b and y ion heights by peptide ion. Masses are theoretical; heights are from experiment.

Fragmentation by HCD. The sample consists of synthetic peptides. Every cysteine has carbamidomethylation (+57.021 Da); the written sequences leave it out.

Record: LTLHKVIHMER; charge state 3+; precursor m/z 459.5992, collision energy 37
175.119	460	y1
215.139	210	b2
286.634	250	y4++
304.162	110	y2
343.176	70	y5++
392.710	20	y6++
435.202	549	y3
456.758	250	y7++
465.282	40	b4
525.287	509	y8++
572.261	609	y4
581.829	70	y9++
593.377	20	b5
632.353	60	y10++
685.345	629	y5
692.445	50	b6
784.413	999	y6
912.508	719	y7
1049.567	80	y8

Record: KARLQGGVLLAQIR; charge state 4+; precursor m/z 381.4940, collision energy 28
175.119	100	y1
208.634	20	y3++
244.153	60	y4++
288.203	200	y2
300.695	30	y5++
356.217	90	b7++
405.751	849	b8++
416.262	539	y3
462.293	999	b9++
487.299	989	y4
518.835	180	b10++
554.353	20	b11++
597.383	40	b5
600.383	180	y5
654.405	10	b6
711.426	60	b7
810.494	180	b8
923.578	70	b9

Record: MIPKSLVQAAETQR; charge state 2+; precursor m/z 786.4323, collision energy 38
175.119	330	y1
245.132	70	b2
303.178	50	y2
404.225	190	y3
557.312	40	b5
604.305	200	y5
615.844	90	y11++
664.370	140	y12++
675.342	320	y6
803.401	579	y7
902.469	599	y8
1015.553	340	y9
1102.585	999	y10
1230.680	150	y11
1327.733	380	y12

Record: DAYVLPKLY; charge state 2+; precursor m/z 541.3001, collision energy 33
182.081	70	y1
187.071	180	b2
295.165	50	y2
317.202	20	y5++
350.135	619	b3
423.260	150	y3
448.268	10	y7++
449.203	150	b4
520.313	999	y4
562.287	20	b5
633.397	579	y5
732.465	170	y6
895.529	50	y7
900.519	10	b8

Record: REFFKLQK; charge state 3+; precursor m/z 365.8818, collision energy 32
147.113	230	y1
258.679	30	y4++
275.171	150	y2
286.151	859	b2
332.213	20	y5++
388.255	330	y3
411.237	190	b6++
433.219	999	b3
516.350	180	y4
580.288	669	b4
663.419	40	y5
708.383	400	b5
821.467	40	b6

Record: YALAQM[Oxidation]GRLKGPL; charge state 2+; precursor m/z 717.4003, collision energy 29
229.155	599	y2
235.108	999	b2
286.176	649	y3
348.192	629	b3
414.271	220	y4
419.229	200	b4
444.260	10	y8++
508.289	150	y9++
510.768	20	b9++
527.355	70	y5
543.808	529	y10++
547.287	70	b5
574.816	190	b10++
600.350	879	y11++
603.327	260	b11++
635.869	270	y12++
651.853	90	b12++
683.456	40	y6
740.478	370	y7
887.513	350	y8
907.445	80	b8
1015.572	380	y9
1020.530	130	b9
1086.609	440	y10
1148.625	400	b10
1199.693	120	y11
1205.646	220	b11
1270.730	10	y12

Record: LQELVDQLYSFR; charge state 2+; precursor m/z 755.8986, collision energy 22
175.119	90	y1
242.150	949	b2
322.187	110	y2
371.193	609	b3
409.219	519	y3
484.277	380	b4
514.264	20	y8++
572.283	430	y4
583.345	310	b5
635.327	90	y10++
685.367	180	y5
698.372	120	b6
699.357	170	y11++
813.425	210	y6
826.430	80	b7
928.452	999	y7
939.515	140	b8
1027.521	649	y8
1102.578	160	b9
1140.605	390	y9
1189.610	30	b10
1269.647	919	y10
1397.706	10	y11

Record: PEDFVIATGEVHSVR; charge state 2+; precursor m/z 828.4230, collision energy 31
175.119	100	y1
227.103	220	b2
274.187	40	y2
342.130	739	b3
361.219	80	y3
489.198	599	b4
498.278	110	y4
534.793	30	y10++
588.266	500	b5
597.347	100	y5
657.862	20	y12++
701.350	130	b6
715.375	30	y13++
726.389	60	y6
772.388	50	b7
779.897	20	y14++
783.411	330	y7
873.435	20	b8
884.458	500	y8
955.496	999	y9
1068.580	979	y10
1167.648	280	y11
1295.627	10	b12
1314.716	80	y12
1429.743	110	y13
1558.786	20	y14